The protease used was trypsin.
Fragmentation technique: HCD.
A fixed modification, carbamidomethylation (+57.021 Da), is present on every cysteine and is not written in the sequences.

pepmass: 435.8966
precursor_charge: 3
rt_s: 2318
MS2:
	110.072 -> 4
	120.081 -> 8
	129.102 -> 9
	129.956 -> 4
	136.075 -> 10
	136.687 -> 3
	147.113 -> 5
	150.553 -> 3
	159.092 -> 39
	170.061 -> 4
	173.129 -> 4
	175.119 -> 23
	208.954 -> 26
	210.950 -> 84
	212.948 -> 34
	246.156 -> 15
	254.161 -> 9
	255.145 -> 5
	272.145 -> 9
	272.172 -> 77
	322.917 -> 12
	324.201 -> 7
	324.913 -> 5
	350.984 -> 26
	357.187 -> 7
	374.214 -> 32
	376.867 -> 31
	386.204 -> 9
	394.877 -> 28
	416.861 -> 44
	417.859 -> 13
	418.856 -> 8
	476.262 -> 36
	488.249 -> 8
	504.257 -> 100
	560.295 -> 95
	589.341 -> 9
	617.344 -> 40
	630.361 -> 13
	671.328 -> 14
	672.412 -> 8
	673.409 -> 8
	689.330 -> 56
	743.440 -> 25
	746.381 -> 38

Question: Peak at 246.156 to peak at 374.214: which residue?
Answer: The separation is 128.058, consistent with glutamine (Q) at residue mass 128.059.

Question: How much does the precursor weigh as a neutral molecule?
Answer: Taking the proton mass 1.00728 off the m/z and then multiplying by 3 gives 1304.668 Da.

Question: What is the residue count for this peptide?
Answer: The peptide has 10 residues.

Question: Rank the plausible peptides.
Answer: RPSYLEWQAR (99%)

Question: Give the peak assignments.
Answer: {"136.075": "immonium Y", "159.092": "immonium W", "175.119": "y1", "246.156": "y2", "254.161": "b2", "357.187": "y3-NH3", "374.214": "y3", "476.262": "a4", "504.257": "b4", "560.295": "y4", "589.341": "a5", "617.344": "b5", "671.328": "y5-H2O", "689.330": "y5", "746.381": "b6"}

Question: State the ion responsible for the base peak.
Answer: m/z 504.257: b4, the first 4 residues (RPSY), charge 1+.